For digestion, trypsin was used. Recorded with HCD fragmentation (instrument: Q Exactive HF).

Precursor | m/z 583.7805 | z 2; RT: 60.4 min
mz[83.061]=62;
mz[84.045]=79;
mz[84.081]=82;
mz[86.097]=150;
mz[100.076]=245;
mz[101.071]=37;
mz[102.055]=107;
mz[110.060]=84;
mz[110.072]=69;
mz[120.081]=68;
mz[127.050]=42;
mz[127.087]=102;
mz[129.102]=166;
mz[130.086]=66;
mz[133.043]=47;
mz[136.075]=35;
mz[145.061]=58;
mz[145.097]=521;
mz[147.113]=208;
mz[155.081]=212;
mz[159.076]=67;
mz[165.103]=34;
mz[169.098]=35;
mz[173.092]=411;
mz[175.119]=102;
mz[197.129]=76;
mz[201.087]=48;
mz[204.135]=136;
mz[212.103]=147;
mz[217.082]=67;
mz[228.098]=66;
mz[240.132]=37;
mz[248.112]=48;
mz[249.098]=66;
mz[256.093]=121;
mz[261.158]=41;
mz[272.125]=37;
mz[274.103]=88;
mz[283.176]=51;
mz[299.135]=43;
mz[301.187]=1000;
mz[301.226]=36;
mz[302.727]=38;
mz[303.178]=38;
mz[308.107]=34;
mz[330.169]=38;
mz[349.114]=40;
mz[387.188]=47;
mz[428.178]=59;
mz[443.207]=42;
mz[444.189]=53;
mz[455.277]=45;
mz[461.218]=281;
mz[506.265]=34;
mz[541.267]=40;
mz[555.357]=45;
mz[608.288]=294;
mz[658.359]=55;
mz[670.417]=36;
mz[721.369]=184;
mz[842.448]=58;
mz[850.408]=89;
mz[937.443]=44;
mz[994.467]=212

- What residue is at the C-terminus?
  Lysine, K.

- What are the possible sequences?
  ATGSEIFC(cam)PGK (99%)

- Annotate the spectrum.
  Imm-E-H2O = 84.045; Imm-K-NH3 = 84.081; Imm-L/I = 86.097; Imm-E = 102.055; Imm-F = 120.081; int(GS-H2O) = 127.050; y1-H2O = 129.102; y1-NH3 = 130.086; Imm-C(cam) = 133.043; int(GS) = 145.061; a2 = 145.097; y1 = 147.113; b2-H2O = 155.081; int(TG) = 159.076; b2 = 173.092; y2 = 204.135; b3-H2O = 212.103; int(SE) = 217.082; int(GSE-H2O) = 256.093; int(IF) = 261.158; int(GSE) = 274.103; y3-H2O = 283.176; b4-H2O = 299.135; y3 = 301.187; int(FC(cam)) = 308.107; int(SEI) = 330.169; int(GSEI) = 387.188; b5-H2O = 428.178; y4-H2O = 443.207; y4-NH3 = 444.189; y4 = 461.218; b6-H2O = 541.267; y5 = 608.288; y6 = 721.369; y7 = 850.408; y8 = 937.443; y9 = 994.467

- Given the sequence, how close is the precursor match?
  The mass error is +2.3 ppm, as the calculated m/z is 583.7792.